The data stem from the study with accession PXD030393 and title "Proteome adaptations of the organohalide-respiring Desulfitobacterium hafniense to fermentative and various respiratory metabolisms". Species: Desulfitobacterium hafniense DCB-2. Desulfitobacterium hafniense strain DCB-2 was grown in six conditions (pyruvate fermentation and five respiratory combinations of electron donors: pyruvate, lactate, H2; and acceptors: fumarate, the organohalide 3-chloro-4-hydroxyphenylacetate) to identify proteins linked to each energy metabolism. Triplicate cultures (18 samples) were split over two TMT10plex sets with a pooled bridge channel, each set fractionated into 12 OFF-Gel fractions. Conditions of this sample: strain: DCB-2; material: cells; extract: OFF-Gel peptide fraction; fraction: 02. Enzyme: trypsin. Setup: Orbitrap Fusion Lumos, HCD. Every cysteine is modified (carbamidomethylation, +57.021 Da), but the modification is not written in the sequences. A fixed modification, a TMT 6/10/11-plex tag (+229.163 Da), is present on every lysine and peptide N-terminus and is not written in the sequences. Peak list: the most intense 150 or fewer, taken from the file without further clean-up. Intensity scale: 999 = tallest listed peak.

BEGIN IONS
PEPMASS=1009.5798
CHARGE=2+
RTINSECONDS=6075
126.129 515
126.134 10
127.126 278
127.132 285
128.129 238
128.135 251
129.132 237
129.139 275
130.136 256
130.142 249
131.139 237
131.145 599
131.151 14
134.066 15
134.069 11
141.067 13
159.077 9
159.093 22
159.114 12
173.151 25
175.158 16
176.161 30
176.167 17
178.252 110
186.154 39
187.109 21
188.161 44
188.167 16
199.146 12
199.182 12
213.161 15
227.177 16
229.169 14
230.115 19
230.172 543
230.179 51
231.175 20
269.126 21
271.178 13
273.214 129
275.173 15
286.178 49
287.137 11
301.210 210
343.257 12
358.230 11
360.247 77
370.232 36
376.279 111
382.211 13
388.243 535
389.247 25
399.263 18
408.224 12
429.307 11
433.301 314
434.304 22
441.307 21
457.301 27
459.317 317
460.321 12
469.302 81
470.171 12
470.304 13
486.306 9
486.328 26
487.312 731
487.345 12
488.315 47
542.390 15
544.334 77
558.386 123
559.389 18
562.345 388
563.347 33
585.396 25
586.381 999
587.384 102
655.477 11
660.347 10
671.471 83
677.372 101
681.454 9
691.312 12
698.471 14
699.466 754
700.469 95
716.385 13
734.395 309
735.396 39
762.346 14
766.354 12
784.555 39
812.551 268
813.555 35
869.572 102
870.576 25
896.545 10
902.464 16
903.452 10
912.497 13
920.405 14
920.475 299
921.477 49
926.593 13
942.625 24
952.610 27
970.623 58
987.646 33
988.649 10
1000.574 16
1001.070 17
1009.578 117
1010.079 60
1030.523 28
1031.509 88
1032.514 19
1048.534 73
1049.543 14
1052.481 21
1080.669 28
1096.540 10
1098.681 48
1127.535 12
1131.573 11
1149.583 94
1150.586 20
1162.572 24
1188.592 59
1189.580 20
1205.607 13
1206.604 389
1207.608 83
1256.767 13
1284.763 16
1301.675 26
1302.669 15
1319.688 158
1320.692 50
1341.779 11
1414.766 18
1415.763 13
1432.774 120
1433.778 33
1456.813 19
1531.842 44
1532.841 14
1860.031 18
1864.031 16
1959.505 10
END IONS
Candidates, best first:
- ASVVLIGTQWGDEGK [0.99]
Precursor mass error: +9.9 ppm; Share of listed intensity explained: 93%; Protein match: Adenylosuccinate synthetase (purA, B8G0I5); Residues: 2-16; Observed mass: 2017.145 Da; Residues whose order the peaks leave open: none
What each peak is:
126.129,reporter ion
126.134,reporter ion
127.126,reporter ion
127.132,reporter ion
128.129,reporter ion
128.135,reporter ion
129.132,reporter ion
129.139,reporter ion
130.136,reporter ion
130.142,reporter ion
131.139,reporter ion
131.145,reporter ion
131.151,reporter ion
141.067,int. GT-H2O
159.077,int. GT
159.093,imm. W
159.114,int. SV-CO
187.109,int. SV
199.146,int. VV
199.182,int. LI-CO
213.161,int. VL
227.177,int. LI
230.115,int. TQ
230.172,intact tag
231.175,intact tag 13C
269.126,int. GTQ-H2O
273.214,a1+
286.178,int. SVV
287.137,int. GTQ
301.210,b1+
360.247,a2+
370.232,b2-H2O+
376.279,y1+
388.243,b2+
389.247,b2+ 13C
399.263,int. SVVL
433.301,y2+
434.304,y2+ 13C
459.317,a3+
460.321,a3+ 13C
469.302,b3-H2O+
470.304,b3-H2O+ 13C
487.312,b3+
488.315,b3+ 13C
544.334,y3-H2O+
558.386,a4+
559.389,a4+ 13C
562.345,y3+
563.347,y3+ 13C
586.381,b4+
587.384,b4+ 13C
660.347,y10++
671.471,a5+
677.372,y4+
681.454,b5-H2O+
699.466,b5+
700.469,b5+ 13C
716.385,y5-H2O+
734.395,y5+
735.396,y5+ 13C
784.555,a6+
812.551,b6+
813.555,b6+ 13C
869.572,b7+
870.576,b7+ 13C
902.464,y6-H2O+
903.452,y6-NH3+
920.475,y6+
921.477,y6+ 13C
942.625,a8+
952.610,b8-H2O+
970.623,b8+
1000.574,p-H2O++
1001.070,p-H2O++ 13C
1009.578,p++
1010.079,p++ 13C
1030.523,y7-H2O+
1031.509,y7-NH3+
1032.514,y7-NH3+ 13C
1048.534,y7+
1049.543,y7+ 13C
1080.669,b9-H2O+
1098.681,b9+
1131.573,y8-H2O+
1149.583,y8+
1150.586,y8+ 13C
1188.592,y9-H2O+
1189.580,y9-NH3+
1206.604,y9+
1207.608,y9+ 13C
1256.767,a10+
1284.763,b10+
1301.675,y10-H2O+
1302.669,y10-H2O+ 13C
1319.688,y10+
1320.692,y10+ 13C
1341.779,b11+
1414.766,y11-H2O+
1415.763,y11-H2O+ 13C
1432.774,y11+
1433.778,y11+ 13C
1456.813,b12+
1531.842,y12+
1532.841,y12+ 13C